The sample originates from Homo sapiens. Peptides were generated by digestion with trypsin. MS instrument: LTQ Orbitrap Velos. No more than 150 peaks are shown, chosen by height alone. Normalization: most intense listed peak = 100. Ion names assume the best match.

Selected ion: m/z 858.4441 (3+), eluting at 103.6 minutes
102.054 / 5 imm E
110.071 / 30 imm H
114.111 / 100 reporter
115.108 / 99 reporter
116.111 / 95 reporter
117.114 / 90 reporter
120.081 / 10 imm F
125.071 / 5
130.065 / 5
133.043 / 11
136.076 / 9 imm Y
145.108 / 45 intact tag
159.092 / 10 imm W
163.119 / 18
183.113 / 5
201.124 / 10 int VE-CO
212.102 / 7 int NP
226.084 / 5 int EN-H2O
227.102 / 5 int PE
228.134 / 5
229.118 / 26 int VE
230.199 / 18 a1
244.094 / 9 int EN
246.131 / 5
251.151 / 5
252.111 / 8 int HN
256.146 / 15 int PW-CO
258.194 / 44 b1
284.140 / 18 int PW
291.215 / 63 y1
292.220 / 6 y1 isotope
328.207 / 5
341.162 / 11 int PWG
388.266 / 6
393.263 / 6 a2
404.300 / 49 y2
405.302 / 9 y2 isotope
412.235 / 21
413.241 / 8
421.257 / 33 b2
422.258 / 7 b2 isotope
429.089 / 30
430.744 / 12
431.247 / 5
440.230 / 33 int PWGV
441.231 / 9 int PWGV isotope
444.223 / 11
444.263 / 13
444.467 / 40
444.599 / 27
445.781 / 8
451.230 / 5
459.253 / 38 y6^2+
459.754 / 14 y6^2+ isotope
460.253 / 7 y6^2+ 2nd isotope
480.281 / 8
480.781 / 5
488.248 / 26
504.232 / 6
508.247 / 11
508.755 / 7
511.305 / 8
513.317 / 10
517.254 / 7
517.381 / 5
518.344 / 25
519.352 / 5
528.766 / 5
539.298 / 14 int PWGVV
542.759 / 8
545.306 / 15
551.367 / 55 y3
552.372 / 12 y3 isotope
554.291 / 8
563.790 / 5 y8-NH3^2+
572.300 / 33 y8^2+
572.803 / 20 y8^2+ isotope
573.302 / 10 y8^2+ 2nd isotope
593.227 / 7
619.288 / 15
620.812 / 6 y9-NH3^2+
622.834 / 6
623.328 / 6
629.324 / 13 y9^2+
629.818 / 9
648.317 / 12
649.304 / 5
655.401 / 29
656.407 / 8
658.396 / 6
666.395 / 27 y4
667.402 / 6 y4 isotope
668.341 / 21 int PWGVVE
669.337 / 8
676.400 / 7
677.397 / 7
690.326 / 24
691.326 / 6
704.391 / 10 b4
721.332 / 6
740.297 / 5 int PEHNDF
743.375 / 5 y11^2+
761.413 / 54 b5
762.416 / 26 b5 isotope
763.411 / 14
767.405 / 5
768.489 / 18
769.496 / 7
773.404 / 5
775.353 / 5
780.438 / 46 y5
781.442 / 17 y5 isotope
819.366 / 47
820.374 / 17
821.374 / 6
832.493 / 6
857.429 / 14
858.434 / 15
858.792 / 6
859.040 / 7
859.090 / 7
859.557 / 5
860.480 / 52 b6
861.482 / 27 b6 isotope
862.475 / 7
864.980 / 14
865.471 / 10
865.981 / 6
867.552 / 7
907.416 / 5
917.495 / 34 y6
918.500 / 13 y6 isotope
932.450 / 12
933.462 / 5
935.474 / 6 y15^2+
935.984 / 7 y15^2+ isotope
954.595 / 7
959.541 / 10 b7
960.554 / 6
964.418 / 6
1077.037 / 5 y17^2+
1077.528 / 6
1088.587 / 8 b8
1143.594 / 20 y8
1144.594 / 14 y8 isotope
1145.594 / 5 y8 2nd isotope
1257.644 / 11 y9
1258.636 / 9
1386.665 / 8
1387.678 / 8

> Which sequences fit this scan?
[iTRAQ4plex]-LYPWGVVEVENPEHNDFLK[iTRAQ4plex], confident
Looks chimeric with: [iTRAQ4plex]-VEDMAELTC[Carbamidomethyl]LNEASVLHNLK[iTRAQ4plex], 3+, precursor 858.77. Ions: 488.248 [b3], 518.344 [y3], 619.288 [b4], 655.401 [y4], 690.326 [b5], 768.489 [y5], 819.366 [b6], 867.552 [y6], 932.450 [b7]